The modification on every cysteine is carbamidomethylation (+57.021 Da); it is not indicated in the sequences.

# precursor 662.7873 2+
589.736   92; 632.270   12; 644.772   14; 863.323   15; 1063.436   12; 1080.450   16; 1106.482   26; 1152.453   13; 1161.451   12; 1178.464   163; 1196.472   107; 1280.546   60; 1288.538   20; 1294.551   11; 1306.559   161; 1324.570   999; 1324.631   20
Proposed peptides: unassigned
Precursor neutral mass: 1323.560 Da

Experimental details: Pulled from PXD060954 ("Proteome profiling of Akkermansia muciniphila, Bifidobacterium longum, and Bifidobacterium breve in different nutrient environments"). Sample source (organism): Akkermansia muciniphila ATCC BAA-835. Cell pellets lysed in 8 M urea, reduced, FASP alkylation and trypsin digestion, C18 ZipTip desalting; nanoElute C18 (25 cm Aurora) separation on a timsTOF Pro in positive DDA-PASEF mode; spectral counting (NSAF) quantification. Experimental condition: strain: ATCC BAA-835; treatment: monoculture; medium: BHI base medium; material: cell pellet; time: 24 h. Proteolytic enzyme: trypsin. The instrument was timsTOF Pro.